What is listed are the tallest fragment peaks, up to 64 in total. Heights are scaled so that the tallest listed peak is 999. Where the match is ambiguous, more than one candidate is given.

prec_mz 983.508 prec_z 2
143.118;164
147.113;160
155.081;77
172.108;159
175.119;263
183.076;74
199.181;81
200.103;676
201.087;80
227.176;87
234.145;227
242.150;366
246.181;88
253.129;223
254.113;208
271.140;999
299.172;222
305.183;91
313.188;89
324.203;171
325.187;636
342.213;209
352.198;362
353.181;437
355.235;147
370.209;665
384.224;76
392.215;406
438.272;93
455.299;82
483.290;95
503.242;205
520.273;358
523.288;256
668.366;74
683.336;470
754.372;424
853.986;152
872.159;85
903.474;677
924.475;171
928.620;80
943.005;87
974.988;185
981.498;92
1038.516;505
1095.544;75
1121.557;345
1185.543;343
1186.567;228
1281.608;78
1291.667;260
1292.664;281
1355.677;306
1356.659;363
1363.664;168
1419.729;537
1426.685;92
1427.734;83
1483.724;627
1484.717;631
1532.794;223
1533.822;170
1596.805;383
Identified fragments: y1 147.113, y2 234.145, y3 305.183, y4 392.215, y5 520.273, y6 683.336, y7 754.372, y9 924.475, y10 981.498, y11 1038.516, y12 1185.543, y14 1355.677, y15 1426.685, y16 1483.724, y17 1596.805, b2 200.103, b3 271.140, b4 370.209, b5 483.290, b8 668.366, y5-NH3 503.242, y12-CH4SO 1121.557, y13-NH3 1281.608, y14-CH4SO 1291.667, y16-CH4SO 1419.729, b2-NH3 183.076, b3-H2O 253.129, b3-NH3 254.113, b4-H2O 352.198, b4-NH3 353.181, b6-NH3 523.288, a2 172.108, a4 342.213, a5 455.299, parent-NH3^2 974.988, AAV internal 242.150, LGAG internal 299.172, AAVL internal 355.235, y14-CH4SO M+1 1292.664, y16 M+1 1484.717
Best hit: QAAVLGAGIM[+15.9949]GGGIAYQSASK
ID confidence: 99%
Mods: oxidation on M10
Molecular formula: C84H140N24O28S
Matched intensity: 74%
Residues the ladder does not order: Q1-A2, G13-I14

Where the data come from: For digestion, trypsin was used. The experiment used Q Exactive as its mass spectrometer.